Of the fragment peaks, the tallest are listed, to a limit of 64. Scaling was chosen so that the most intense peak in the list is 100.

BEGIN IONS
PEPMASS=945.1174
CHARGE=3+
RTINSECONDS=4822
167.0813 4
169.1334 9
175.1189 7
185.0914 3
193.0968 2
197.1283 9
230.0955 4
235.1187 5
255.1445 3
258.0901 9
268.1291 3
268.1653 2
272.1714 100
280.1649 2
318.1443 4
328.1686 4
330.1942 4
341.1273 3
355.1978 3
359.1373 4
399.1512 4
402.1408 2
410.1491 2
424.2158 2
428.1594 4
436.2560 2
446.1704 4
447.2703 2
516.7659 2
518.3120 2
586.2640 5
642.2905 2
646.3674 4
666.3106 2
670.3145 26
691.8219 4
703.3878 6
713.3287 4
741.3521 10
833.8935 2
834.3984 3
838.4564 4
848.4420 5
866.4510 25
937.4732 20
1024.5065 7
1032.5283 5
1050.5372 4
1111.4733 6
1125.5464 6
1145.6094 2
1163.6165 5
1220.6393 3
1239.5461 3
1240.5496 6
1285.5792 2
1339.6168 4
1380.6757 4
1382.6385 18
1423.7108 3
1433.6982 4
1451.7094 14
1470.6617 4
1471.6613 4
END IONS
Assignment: HPLVAQGYPSIGC[Carbamidomethyl]APC[Carbamidomethyl]TSPVAPGEDPR
Assignment confidence: high
Protein match: Adenosine 5'-phosphosulfate reductase (cysH, Q5LQ61); Location: 199-225; Measured neutral mass: 2832.330 Da; Residues the ladder does not order: H1-P2, L3-V4, P9-S10, P19-V20, P22-D25
Labelled peaks:
167.0813: PS-H2O internal
169.1334: PV-CO internal
175.1189: y1
185.0914: PS internal
197.1283: PV internal
230.0955: PC[Carbamidomethyl]-CO internal
235.1187: b2
255.1445: y2-NH3
258.0901: PC[Carbamidomethyl] internal
268.1653: PVA internal
272.1714: y2
318.1443: GYP internal
330.1942: b3-H2O
341.1273: PC[Carbamidomethyl]T-H2O internal
355.1978: PSIG internal
359.1373: PC[Carbamidomethyl]T internal
399.1512: PGED internal
446.1704: PC[Carbamidomethyl]TS internal
447.2703: b4
516.7659: b10-H2O(2+)
518.3120: b5
586.2640: PSIGC[Carbamidomethyl]A internal
642.2905: PC[Carbamidomethyl]TSPV internal
646.3674: b6
670.3145: y6
691.8219: y13(2+)
703.3878: b7
741.3521: y7
838.4564: a8
848.4420: b8-H2O
866.4510: b8
937.4732: y9
1024.5065: y10
1032.5283: b10-H2O
1050.5372: b10
1125.5464: y11
1145.6094: b11-H2O
1163.6165: b11
1220.6393: b12
1285.5792: y12
1380.6757: b13
1382.6385: y13
1423.7108: a14
1433.6982: b14-H2O
1451.7094: b14

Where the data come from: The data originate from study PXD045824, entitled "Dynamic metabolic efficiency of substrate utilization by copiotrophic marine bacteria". The study's record names Alteromonas macleodii and Ruegeria pomeroyi DSS-3. Sample details: strain: DSS-3; material: cells; medium: glucose + acetate. Proteins were cut into peptides with trypsin. Acquisition was done on Orbitrap Fusion.